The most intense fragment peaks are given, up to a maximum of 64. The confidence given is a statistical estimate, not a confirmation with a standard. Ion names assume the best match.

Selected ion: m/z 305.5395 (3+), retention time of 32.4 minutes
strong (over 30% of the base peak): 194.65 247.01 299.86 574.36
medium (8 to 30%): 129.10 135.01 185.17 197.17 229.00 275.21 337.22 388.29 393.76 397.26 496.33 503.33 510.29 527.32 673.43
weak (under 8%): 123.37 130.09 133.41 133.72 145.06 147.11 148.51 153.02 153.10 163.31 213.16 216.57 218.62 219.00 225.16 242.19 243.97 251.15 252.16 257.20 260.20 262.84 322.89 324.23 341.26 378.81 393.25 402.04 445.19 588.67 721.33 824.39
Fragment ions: 147.11: y1 +K, 275.21: y2 +K, 388.29: y3 +L, 194.65: y3²⁺, 503.33: y4 +D, 252.16: y4²⁺, 574.36: y5 +A, 673.43: y6 +V, 337.22: y6²⁺, 393.76: y7²⁺ +I, 262.84: y7³⁺, 242.19: b2 +KI, 341.26: b3 +V, 527.32: b5 +AD, 129.10: y1-H2O, 130.09: y1-NH3, 257.20: y2-H2O, 225.16: b2-NH3, 324.23: b3-NH3, 510.29: b5-NH3, 299.86: parent-NH3³⁺, 185.17: IV-CO internal, 213.16: IV internal
Possible identities: {"KIVADLKK": "99%"}
Modifications: none; Formula: C42H79N11O11; Error: +0.7 ppm; Share of listed intensity explained: 67%; Bonds covered: 7 of 7; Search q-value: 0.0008; Protein match: Cytochrome b-c1 complex subunit 2, mitochondrial (QCR2, P07257); Position in protein: 303-310; Protein's organism: Saccharomyces cerevisiae; Precursor neutral mass: 913.597 Da; Residues the ladder does not order: none

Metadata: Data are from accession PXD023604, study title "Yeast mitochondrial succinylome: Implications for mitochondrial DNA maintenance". Derived from Saccharomyces cerevisiae. The peptides come from proteins digested with trypsin. Tandem mass spectra were obtained on LTQ Orbitrap Elite by means of HCD fragmentation.